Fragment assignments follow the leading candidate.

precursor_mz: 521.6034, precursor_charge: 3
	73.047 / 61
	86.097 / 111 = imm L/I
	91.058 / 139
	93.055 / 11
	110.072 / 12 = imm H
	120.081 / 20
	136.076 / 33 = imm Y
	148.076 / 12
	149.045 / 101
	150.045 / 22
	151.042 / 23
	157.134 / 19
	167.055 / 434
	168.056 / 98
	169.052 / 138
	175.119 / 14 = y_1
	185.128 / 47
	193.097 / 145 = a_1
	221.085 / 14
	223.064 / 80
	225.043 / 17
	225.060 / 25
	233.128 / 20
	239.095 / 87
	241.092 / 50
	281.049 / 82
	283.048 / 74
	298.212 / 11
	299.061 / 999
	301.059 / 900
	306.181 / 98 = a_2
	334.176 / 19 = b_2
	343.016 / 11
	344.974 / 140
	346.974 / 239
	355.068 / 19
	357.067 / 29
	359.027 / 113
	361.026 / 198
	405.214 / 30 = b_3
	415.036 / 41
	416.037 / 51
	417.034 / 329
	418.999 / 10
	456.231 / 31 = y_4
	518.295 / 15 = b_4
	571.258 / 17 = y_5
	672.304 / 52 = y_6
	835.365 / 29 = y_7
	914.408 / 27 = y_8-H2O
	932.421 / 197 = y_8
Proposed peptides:
1. [Carbamidomethyl]-YLALLPYTDSHGR | likely
Neutral mass: 1561.788 Da

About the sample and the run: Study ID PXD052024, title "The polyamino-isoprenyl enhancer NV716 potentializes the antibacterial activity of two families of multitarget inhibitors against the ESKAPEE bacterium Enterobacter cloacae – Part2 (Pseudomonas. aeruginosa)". Sample organism: Pseudomonas aeruginosa BWHPSA046. Recorded for this sample: strain: PAO1; material: total cell lysate; extract: streptavidin enrichment of desthiobiotin-clicked proteins. Cleavage enzyme: trypsin. Acquired on Q Exactive Plus. Note that fragments of known charge are reported as if singly charged.